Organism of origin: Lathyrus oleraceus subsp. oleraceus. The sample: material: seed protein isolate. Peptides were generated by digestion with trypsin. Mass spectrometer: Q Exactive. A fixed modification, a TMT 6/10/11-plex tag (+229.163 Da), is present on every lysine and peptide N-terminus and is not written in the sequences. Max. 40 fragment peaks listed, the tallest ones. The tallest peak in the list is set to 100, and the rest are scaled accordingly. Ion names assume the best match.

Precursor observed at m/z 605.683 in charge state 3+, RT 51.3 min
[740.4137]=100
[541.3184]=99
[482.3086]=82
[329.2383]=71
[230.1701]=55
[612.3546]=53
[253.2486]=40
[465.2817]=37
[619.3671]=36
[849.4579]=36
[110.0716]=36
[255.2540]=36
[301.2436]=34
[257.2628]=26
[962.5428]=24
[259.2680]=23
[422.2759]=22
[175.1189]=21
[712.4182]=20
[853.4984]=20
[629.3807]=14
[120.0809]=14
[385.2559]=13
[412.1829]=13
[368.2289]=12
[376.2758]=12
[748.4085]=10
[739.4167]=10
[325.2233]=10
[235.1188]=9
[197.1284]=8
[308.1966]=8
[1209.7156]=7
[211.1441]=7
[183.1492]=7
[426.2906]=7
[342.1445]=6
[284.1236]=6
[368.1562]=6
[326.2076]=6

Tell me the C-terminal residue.
Arginine, symbol R.

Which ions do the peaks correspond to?
110.0716 -> imm(H) | 175.1189 -> y1 | 183.1492 -> internal PI-CO | 211.1441 -> internal PI | 230.1701 -> cleaved tag | 235.1188 -> internal HP | 284.1236 -> internal PDA | 301.2436 -> a1 | 308.1966 -> internal PPI | 329.2383 -> b1 | 368.1562 -> internal TEH | 368.2289 -> y3-NH3 | 385.2559 -> y3 | 412.1829 -> internal PDAQ | 426.2906 -> b2 | 465.2817 -> y4-NH3 | 482.3086 -> y4 | 541.3184 -> b3 | 612.3546 -> b4 | 619.3671 -> y5 | 712.4182 -> a5 | 740.4137 -> b5 | 748.4085 -> y6 | 849.4579 -> y7 | 853.4984 -> b6 | 962.5428 -> y8

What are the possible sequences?
VPDAQIITEHPPIR, probability 0.99

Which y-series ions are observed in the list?
y1, y3, y4, y5, y6, y7 and y8.

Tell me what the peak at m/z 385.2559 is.
That peak, m/z 385.2559, is y3: the last 3 residues (PIR), charge 1+.

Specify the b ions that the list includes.
b1, b2, b3, b4, b5 and b6.

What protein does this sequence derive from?
Pyrophosphate--fructose 6-phosphate 1-phosphotransferase subunit alpha (PFP-ALPHA, A0A9D4WAF6, Pisum sativum), residues 75 to 88.